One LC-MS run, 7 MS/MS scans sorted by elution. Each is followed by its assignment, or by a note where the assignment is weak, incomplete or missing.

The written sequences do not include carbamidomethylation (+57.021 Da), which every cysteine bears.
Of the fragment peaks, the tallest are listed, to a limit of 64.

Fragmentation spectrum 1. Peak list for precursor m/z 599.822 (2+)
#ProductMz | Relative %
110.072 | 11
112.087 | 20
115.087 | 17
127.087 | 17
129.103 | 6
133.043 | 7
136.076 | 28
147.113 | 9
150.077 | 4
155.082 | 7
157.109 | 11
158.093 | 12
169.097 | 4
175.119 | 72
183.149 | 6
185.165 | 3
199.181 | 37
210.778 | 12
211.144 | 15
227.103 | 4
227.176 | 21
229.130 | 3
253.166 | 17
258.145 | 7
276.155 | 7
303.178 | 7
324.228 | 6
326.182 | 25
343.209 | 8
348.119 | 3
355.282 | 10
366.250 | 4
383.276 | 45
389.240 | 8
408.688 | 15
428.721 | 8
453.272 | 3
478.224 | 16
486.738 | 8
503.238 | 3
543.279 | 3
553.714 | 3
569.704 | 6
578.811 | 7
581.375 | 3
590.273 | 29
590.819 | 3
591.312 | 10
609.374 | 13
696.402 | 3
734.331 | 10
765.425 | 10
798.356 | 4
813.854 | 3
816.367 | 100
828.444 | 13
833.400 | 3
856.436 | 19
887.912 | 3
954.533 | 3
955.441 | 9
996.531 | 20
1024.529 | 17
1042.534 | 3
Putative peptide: LLRPESCPAR
Posterior probability: 99%
Modified residues: only the fixed ones
Calculated monoisotopic mass: 1197.6288 Da
Observed mass: 1197.629 Da
What each peak is:
mz,ion
112.09,imm(R-NH3)
133.04,imm(C(cam))
157.11,y1-H2O
158.09,y1-NH3
169.10,internal-PA
175.12,y1
199.18,a2
227.10,internal-PE
227.18,b2
229.13,y2-NH3
326.18,y3-NH3
343.21,y3
355.28,a3
366.25,b3-NH3
383.28,b3
408.69,y7^2
428.72,b7^2
478.22,y8-NH3^2
486.74,y8^2
503.24,y4
543.28,y9^2
581.38,a5
590.27,y5
590.82,precursor-H2O^2
591.31,precursor-NH3^2
609.37,b5
696.40,b6
798.36,y7-H2O
816.37,y7
828.44,a7
856.44,b7
955.44,y8-NH3
996.53,a9
1024.53,b9

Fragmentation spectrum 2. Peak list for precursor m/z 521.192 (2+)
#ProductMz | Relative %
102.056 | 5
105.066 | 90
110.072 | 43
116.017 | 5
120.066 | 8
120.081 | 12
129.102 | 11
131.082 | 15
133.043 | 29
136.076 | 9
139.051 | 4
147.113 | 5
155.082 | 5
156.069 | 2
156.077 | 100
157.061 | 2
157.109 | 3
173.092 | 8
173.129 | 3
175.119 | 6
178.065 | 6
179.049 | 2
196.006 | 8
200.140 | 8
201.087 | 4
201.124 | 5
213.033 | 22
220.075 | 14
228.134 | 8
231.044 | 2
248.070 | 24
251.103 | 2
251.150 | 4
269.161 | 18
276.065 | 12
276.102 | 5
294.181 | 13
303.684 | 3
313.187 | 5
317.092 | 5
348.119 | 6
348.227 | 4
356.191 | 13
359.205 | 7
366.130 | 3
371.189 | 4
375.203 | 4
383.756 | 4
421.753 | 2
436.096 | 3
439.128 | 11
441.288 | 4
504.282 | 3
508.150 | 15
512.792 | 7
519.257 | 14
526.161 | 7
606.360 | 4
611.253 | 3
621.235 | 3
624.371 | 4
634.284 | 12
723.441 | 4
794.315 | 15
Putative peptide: SCCDYSLH
Posterior probability: 99%
Modified residues: only the fixed ones
Calculated monoisotopic mass: 1040.3692 Da
Observed mass: 1040.369 Da
What each peak is:
mz,ion
110.07,imm(H)
133.04,imm(C(cam))
136.08,imm(Y)
156.08,y1
220.08,a2
248.07,b2
251.15,y2-H2O
269.16,y2
348.12,internal-DYS-H2O
356.19,y3
366.13,internal-DYS
436.10,internal-CCD
439.13,internal-CDY
519.26,y4
526.16,internal-CDYS
634.28,y5
794.32,y6

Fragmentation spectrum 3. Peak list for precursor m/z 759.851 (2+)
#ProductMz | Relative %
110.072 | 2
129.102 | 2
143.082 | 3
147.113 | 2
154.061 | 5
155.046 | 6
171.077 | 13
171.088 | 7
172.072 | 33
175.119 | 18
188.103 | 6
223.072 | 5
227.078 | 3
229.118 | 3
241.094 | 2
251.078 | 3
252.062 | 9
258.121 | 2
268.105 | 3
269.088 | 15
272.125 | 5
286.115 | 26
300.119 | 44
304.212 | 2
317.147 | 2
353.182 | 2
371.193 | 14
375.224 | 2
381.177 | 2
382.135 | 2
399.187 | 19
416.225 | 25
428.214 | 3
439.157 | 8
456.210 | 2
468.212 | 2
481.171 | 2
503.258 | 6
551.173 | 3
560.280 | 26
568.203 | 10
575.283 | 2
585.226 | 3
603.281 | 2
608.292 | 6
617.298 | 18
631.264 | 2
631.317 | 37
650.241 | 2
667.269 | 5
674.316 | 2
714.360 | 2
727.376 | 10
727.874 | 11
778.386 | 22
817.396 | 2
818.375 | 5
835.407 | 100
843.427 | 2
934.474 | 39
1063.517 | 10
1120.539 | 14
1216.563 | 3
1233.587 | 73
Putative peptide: NGNP(ox)GEVGFAGSP(ox)GAR
Posterior probability: 75%
Observed mass: 1517.687 Da
What each peak is:
mz,ion
143.08,internal-P(ox)G-CO
154.06,b2-H2O
155.05,b2-NH3
171.08,internal-P(ox)G
172.07,b2
175.12,y1
229.12,internal-EV
258.12,a3
268.11,b3-H2O
269.09,b3-NH3
286.12,b3
300.12,internal-P(ox)GE
382.14,b4-NH3
399.19,internal-P(ox)GEV
416.23,y4
439.16,b5-NH3
456.21,internal-P(ox)GEVG
503.26,y5
560.28,y6
568.20,b6-NH3
585.23,b6
603.28,internal-P(ox)GEVGF
608.29,y13-H2O^2
617.30,y13^2
631.32,y7
667.27,b7-NH3
674.32,y14^2
778.39,y8
817.40,y9-H2O
818.38,y9-NH3
835.41,y9
934.47,y10
1063.52,y11
1120.54,y12
1216.56,y13-NH3
1233.59,y13

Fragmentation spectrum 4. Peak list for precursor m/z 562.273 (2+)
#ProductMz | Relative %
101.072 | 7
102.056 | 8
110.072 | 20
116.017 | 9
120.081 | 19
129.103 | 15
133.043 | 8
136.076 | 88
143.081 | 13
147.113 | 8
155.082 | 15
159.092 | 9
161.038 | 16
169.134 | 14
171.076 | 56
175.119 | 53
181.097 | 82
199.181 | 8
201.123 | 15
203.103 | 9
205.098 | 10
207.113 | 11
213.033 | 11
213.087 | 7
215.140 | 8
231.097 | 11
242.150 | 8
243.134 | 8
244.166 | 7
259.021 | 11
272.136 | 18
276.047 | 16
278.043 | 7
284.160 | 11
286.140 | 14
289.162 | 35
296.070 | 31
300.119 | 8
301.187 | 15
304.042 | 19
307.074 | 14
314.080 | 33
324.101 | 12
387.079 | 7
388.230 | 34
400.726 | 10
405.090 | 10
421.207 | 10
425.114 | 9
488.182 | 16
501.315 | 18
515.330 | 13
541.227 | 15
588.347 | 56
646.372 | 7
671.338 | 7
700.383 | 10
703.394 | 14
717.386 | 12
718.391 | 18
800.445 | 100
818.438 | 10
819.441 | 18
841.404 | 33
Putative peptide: YCPGMGVALR
Posterior probability: 99%
Modified residues: only the fixed ones
Calculated monoisotopic mass: 1122.5314 Da
Observed mass: 1122.531 Da
What each peak is:
mz,ion
133.04,imm(C(cam))
136.08,imm(Y)
175.12,y1
324.10,b2
400.73,y8^2
515.33,y5
646.37,y6
703.39,y7
800.45,y8

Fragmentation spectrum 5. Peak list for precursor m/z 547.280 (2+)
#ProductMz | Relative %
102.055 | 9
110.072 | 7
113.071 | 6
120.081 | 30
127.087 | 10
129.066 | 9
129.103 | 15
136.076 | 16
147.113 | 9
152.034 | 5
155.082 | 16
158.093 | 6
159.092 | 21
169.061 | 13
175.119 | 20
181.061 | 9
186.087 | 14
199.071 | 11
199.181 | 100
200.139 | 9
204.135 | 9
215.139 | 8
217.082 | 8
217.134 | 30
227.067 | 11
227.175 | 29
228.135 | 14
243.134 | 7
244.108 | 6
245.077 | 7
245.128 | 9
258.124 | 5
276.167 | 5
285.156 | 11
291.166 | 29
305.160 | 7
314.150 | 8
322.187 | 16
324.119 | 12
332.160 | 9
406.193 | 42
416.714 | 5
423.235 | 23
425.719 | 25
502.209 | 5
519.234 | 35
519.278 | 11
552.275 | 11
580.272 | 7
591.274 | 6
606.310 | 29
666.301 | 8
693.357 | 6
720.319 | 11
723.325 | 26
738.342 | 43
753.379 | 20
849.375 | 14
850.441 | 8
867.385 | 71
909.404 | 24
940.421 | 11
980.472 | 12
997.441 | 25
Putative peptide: LLEGEETRF
Posterior probability: 99%
Modified residues: none
Calculated monoisotopic mass: 1092.5451 Da
Observed mass: 1092.545 Da
What each peak is:
mz,ion
102.06,imm(E)
120.08,imm(F)
199.18,a2
227.18,b2
305.16,y2-NH3
322.19,y2
332.16,y5-H2O^2
423.24,y3
552.28,y4
738.34,y6
849.38,y7-H2O
867.39,y7
980.47,y8

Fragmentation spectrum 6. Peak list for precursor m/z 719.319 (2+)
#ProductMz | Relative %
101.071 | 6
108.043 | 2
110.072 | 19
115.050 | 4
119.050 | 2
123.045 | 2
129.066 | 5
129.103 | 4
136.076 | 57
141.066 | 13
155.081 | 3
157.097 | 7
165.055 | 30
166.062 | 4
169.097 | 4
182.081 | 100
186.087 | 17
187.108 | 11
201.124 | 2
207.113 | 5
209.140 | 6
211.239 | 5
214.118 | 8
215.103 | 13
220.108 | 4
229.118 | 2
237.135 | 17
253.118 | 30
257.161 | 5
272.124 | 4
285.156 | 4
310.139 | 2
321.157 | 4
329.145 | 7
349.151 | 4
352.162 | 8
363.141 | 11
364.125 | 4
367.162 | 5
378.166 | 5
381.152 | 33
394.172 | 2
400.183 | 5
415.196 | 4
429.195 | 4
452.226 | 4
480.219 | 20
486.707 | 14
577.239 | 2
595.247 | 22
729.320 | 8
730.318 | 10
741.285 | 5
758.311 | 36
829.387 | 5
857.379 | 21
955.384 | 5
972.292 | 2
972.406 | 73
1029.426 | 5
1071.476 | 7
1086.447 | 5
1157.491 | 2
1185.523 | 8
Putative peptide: NEHVDYVDVGGAY
Posterior probability: 99%
Modified residues: none
Calculated monoisotopic mass: 1436.6208 Da
Observed mass: 1436.623 Da
What each peak is:
mz,ion
101.07,internal-GA-CO
110.07,imm(H)
115.05,internal-GG
129.07,internal-GA
129.10,internal-VG-CO
136.08,imm(Y)
157.10,internal-VG
182.08,y1
186.09,internal-GGA
187.11,internal-VD-CO
209.14,internal-HV-CO
214.12,internal-VGG
215.10,internal-VD
237.14,internal-HV
253.12,y2
272.12,internal-DVG
285.16,internal-VGGA
310.14,y3
329.15,internal-DVGG
349.15,y4-H2O
352.16,internal-HVD
363.14,b3-H2O
364.13,b3-NH3
367.16,y4
378.17,internal-VDY
381.15,b3
429.20,b7^2
452.23,a4
480.22,b4
486.71,b8^2
577.24,b5-H2O
595.25,b5
730.32,a6
741.29,b6-NH3
758.31,b6
829.39,a7
857.38,b7
955.38,b8-NH3
972.41,b8
1071.48,b9
1185.52,b11

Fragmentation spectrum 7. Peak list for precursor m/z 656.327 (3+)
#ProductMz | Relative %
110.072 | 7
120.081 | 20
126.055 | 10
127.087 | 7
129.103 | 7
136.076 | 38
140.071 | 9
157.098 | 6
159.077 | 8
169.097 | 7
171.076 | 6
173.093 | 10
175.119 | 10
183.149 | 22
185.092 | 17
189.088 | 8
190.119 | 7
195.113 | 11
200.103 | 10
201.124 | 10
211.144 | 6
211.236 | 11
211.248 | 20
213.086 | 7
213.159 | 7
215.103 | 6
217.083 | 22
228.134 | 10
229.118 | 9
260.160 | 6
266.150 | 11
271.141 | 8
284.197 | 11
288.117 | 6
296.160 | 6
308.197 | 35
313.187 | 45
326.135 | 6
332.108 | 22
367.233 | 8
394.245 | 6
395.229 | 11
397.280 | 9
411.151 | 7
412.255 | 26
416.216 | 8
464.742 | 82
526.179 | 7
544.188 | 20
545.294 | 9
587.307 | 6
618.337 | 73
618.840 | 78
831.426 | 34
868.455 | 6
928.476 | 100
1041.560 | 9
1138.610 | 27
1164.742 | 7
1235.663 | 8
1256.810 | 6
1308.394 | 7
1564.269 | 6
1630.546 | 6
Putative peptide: ETSEDVAPPLPPFHFQR
Posterior probability: 90%
Modified residues: none
Calculated monoisotopic mass: 1965.9585 Da
Observed mass: 1965.959 Da
What each peak is:
mz,ion
110.07,imm(H)
120.08,imm(F)
175.12,y1
213.09,b2-H2O
266.15,internal-APP
308.20,internal-PPL
332.11,internal-SED
416.22,y6^2
464.74,y7^2
544.19,b5-H2O
587.31,y4
618.34,y10^2
618.84,y10^2 M+1
831.43,y6
928.48,y7
1041.56,y8
1138.61,y9
1235.66,y10

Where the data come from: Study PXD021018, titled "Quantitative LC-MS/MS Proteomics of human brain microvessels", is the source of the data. The sample is from Homo sapiens. The sample: material: brain microvessels; extract: tryptic peptides (FASP). Digestion of the proteins employed trypsin. Instrument: Q Exactive HF (fragmentation by HCD).